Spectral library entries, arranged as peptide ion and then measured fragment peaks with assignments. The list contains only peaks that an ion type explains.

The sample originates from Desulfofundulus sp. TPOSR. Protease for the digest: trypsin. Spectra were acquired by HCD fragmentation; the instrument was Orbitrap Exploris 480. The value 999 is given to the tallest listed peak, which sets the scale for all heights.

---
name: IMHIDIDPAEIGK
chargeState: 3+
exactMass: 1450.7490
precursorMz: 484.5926
msms:
  110.072: 213  # Imm-H
  129.103: 193  # y1-H2O
  130.087: 53  # y1-NH3
  141.102: 98  # PA-CO internal
  147.113: 90  # y1
  169.098: 111  # PA internal
  186.126: 56  # y2-H2O
  201.088: 36  # AE internal
  201.124: 63  # ID-CO internal
  204.135: 332  # y2
  217.138: 43  # a2
  223.156: 57  # HI-CO internal
  229.120: 65  # ID internal
  251.151: 81  # HI internal
  269.107: 139  # MH internal
  298.141: 326  # PAE internal
  305.655: 158  # b5^2
  307.680: 777  # y6^2
  317.219: 264  # y3
  365.192: 40  # y7^2
  366.179: 175  # HID internal
  382.192: 466  # b3
  411.226: 122  # PAEI internal
  413.169: 48  # DPAE internal
  419.711: 103  # b7^2
  428.251: 119  # y4-H2O
  446.261: 209  # y4
  467.283: 43  # a4
  495.277: 107  # b4
  497.218: 188  # MHID internal
  517.300: 387  # y5
  582.308: 54  # a5
  596.343: 44  # y6-H2O
  610.304: 821  # b5
  614.353: 999  # y6
  695.394: 77  # a6
  723.389: 225  # b6
  838.416: 327  # b7
Posterior probability: 0.99

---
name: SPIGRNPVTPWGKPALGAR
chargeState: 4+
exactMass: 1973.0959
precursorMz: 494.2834
msms:
  157.098: 231  # a2
  159.092: 69  # Imm-W
  175.119: 72  # y1
  185.092: 143  # b2
  292.680: 204  # y6^2
  303.178: 69  # y3
  339.202: 104  # PALG internal
  341.161: 67  # PWG internal
  351.540: 150  # y10^3
  361.701: 148  # b7^2
  385.235: 60  # y8^2
  416.266: 68  # y4
  418.242: 62  # y12^3
  472.522: 63  # y18^4
  478.279: 206  # y9^2
  487.301: 115  # y5
  526.805: 521  # y10^2
  559.651: 127  # y16^3
  559.985: 151  # y16^3 13C
  568.327: 95  # y11-H2O^2
  577.330: 260  # y11^2
  584.353: 999  # y6
  597.347: 222  # y17^3
  625.343: 342  # b6
  769.471: 340  # y8
  922.508: 69  # b9
  955.554: 123  # y9
  1052.601: 64  # y10
Posterior probability: 0.99

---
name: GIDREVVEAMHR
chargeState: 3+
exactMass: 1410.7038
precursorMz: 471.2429
msms:
  102.055: 292  # Imm-E
  104.053: 98  # Imm-M
  110.072: 125  # Imm-H
  143.118: 673  # a2
  171.114: 222  # b2
  175.120: 498  # y1
  222.115: 88  # y3^2
  257.632: 113  # y4^2
  312.179: 293  # y2
  313.146: 162  # y5-H2O^2
  335.682: 84  # b6^2
  443.220: 376  # y3
  514.258: 853  # y4
  563.795: 77  # y9^2
  571.286: 430  # b5
  612.302: 89  # y10-H2O^2
  612.805: 102  # y10-H2O^2 13C
  621.308: 429  # y10^2
  625.290: 173  # y5-H2O
  642.357: 320  # a6
  643.297: 999  # y5
  670.355: 982  # b6
  742.363: 201  # y6
  769.423: 381  # b7
  898.471: 151  # b8
  969.503: 76  # b9
Posterior probability: 0.99